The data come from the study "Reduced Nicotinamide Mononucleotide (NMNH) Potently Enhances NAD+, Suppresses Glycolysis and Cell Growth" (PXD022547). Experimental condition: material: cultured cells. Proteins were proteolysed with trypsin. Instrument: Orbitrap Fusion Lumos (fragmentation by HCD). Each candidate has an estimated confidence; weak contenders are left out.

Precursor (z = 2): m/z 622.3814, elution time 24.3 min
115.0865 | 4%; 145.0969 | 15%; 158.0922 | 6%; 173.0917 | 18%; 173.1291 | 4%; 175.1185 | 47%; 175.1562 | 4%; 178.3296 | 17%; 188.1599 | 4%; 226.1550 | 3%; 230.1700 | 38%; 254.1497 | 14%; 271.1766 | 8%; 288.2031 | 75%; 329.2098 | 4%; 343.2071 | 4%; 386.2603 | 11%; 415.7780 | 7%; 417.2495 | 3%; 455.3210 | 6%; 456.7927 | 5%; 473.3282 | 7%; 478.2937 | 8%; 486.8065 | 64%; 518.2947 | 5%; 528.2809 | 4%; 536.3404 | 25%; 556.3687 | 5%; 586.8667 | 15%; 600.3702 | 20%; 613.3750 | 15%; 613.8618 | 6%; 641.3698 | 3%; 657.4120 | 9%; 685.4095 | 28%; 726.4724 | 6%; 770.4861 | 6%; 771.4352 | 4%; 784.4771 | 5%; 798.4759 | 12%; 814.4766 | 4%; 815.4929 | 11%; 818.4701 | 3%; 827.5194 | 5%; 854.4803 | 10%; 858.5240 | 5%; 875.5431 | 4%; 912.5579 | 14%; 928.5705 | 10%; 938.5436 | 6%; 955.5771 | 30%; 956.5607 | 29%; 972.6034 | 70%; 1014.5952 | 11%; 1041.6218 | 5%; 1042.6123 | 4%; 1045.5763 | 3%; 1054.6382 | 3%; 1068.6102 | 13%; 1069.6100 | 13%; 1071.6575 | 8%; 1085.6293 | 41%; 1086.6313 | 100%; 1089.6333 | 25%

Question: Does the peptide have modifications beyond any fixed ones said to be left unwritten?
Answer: Yes, as follows: a TMT 6/10/11-plex tag on K5.

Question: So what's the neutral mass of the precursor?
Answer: A neutral mass of 1242.748 Da follows from (m/z − 1.00728) × 2.

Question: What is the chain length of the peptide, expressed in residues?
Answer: Length: 9 residues.

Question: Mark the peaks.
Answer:
- 175.1185: y1 +R
- 288.2031: y2 +I
- 417.2495: y3 +E
- 518.2947: y4 +T
- 875.5431: y5 +K(tmt)
- 972.6034: y6 +P
- 486.8065: y6++
- 536.3404: y7++ +V
- 586.8667: y8++ +T
- 173.0917: b2 +AT
- 726.4724: b5 +VPK(tmt)
- 827.5194: b6 +T
- 956.5607: b7 +E
- 158.0922: y1-NH3
- 271.1766: y2-NH3
- 858.5240: y5-NH3
- 955.5771: y6-NH3
- 478.2937: y6-NH3++
- 1054.6382: y7-NH3
- 254.1497: b3-H2O
- 938.5436: b7-H2O
- 145.0969: a2
- 928.5705: a7
- 613.3750: precursor-H2O++
- 613.8618: precursor-NH3++
- 455.3210: int PK(tmt)
- 556.3687: int PK(tmt)T
- 685.4095: int PK(tmt)TE
- 230.1700: whole tag

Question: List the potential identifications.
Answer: ATVPK(tmt)TEIR
P(correct): 0.99

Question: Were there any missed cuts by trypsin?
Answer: Number missed: 1, directly after K5.